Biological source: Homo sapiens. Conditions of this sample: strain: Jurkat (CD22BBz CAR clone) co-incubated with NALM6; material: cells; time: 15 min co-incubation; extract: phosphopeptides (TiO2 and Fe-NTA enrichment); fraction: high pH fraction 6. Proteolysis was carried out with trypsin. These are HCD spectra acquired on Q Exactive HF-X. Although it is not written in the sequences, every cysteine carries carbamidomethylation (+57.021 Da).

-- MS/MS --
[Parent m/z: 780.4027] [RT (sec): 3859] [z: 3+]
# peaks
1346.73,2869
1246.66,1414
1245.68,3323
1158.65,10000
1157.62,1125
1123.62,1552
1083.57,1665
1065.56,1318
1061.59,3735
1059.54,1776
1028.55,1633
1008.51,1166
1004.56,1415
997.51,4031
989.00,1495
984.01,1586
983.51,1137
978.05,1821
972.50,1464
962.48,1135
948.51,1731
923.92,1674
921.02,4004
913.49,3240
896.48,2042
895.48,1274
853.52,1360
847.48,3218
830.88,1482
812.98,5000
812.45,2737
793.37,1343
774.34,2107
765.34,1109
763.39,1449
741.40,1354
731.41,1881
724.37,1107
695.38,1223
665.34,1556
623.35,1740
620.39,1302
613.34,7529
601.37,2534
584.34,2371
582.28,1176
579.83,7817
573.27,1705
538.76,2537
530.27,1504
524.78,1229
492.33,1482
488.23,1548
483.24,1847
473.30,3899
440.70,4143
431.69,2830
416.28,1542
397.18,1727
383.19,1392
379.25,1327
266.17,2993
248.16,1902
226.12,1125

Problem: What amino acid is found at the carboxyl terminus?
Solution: K = lysine.

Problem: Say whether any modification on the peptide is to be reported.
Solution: Yes. Modification list: a SILAC label on K1, phosphorylation on S3 and a SILAC label on K22.

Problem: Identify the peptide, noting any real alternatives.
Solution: K(+4.03)DS(+79.97)LGAHSITSPGGNNVQLIDK(+4.03)
Confidence: 95%

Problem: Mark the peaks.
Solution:
1158.65	y11
579.83	y11 2+
440.70	b8 2+
1061.59	y10
1245.68	y12
266.17	y2
1346.73	y13
431.69	b8-H2O 2+
538.76	b10-H2O 2+
248.16	b2
623.35	y12 2+
397.18	b7 2+
1083.57	b11-H3PO4
488.23	b9-H2O 2+
492.33	y4
1004.56	y9
793.37	b7
379.25	y3
620.39	y5
695.38	b7-H3PO4
582.28	b11-H2O 2+

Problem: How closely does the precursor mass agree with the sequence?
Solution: By calculation the m/z is 780.3996, which means an error of +4.0 ppm.